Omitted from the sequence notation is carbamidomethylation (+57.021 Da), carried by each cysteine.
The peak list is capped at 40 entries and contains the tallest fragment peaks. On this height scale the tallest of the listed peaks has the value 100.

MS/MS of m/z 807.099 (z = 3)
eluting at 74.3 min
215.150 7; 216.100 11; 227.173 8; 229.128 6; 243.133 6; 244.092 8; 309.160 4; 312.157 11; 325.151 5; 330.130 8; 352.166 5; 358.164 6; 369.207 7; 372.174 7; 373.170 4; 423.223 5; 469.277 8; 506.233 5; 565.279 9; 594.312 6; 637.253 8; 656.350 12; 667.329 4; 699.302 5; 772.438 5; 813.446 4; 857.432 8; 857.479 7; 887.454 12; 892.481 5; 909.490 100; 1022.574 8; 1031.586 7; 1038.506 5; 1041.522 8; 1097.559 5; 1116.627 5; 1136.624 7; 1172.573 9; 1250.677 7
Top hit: ILIEEVEETLNNLPGVTSVHGR, 0.90
Mods: none
Formula: C105H175N29O36
Calculated monoisotopic mass: 2418.2755 Da
Explained intensity: 48%
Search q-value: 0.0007
Fragment ions: 227.173 = b2, 243.133 = int IE, 352.166 = y3-NH3, 358.164 = int EEV, 369.207 = y7-H2O++, 372.174 = int IEE, 656.350 = y6, 892.481 = y9-NH3, 909.490 = y9, 1022.574 = y10, 1136.624 = y11, 1250.677 = y12

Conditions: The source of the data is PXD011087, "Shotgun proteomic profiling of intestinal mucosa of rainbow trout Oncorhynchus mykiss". The sample derives from Oncorhynchus mykiss. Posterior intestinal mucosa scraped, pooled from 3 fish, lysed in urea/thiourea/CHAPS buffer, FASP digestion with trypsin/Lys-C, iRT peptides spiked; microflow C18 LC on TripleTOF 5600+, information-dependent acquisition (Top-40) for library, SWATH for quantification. Experimental condition: material: posterior intestinal mucosa; treatment: Yersinia ruckeri biotype 2 (A7959-11) bath exposure; time: 3 days post exposure; extract: FASP tryptic digest. Enzyme: trypsin. These spectra were measured on TripleTOF 5600.